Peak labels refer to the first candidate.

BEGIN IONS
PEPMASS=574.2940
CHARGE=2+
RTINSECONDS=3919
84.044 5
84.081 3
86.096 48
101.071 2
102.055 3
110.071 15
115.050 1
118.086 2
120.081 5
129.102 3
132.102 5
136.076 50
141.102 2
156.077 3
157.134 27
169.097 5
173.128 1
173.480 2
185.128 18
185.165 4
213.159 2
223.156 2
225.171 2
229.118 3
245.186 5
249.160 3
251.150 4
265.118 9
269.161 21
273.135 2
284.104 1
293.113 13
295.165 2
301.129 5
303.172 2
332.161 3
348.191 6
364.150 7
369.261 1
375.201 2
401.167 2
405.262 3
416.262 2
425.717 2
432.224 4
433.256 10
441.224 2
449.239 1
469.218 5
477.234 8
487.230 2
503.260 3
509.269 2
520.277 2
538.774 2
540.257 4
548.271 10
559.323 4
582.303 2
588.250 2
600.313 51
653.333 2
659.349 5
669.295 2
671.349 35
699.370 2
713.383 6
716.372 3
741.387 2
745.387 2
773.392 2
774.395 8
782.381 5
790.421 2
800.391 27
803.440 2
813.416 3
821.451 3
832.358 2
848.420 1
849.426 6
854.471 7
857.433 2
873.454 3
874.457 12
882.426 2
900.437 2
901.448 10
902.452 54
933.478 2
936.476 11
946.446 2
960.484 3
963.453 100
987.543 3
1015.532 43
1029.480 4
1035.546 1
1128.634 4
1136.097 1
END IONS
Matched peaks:
immonium E-H2O	84.044
immonium L/I	86.096
immonium E	102.055
immonium H	110.071
y1	132.102
immonium Y	136.076
AP-CO internal	141.102
a2	157.134
AP internal	169.097
b2	185.128
y2-H2O	251.150
YE-CO internal	265.118
y2	269.161
YH-CO internal	273.135
YE internal	293.113
YH internal	301.129
PAY internal	332.161
b3	348.191
YEA internal	364.150
y3	432.224
a4	449.239
PAYH internal	469.218
b4	477.234
y4	503.260
a5	520.277
y9²⁺	538.774
b5	548.271
y5	600.313
y6	671.349
y7-H2O	782.381
y7	800.391
y8	963.453
Leading candidate: ALYEAPAYHL, probability 0.99
PTMs: none
Formula: C55H78N12O15
Calculated monoisotopic mass: 1146.5710 Da
Precursor mass error: +2.2 ppm
Backbone bonds with an ion: 9 of 9
Taxon: Homo sapiens
Looks chimeric with: RLYPEGGQLL [z=2] - y2 245.186, b3 433.256, b5 659.349, y7 713.383, b6 716.372, b7 773.392, b8 901.448

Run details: Sample species: Homo sapiens. Sample conditions: run type: fraction series; strain: SK-N-MC expressing HLA-A*02:01; material: cells; health: Ewing sarcoma; treatment: untreated; extract: HLA class I peptides (bb7.2 immunoprecipitation); fraction: 2. A protease was not used on the sample before the peptides were measured. For these measurements the instrument was Orbitrap Fusion.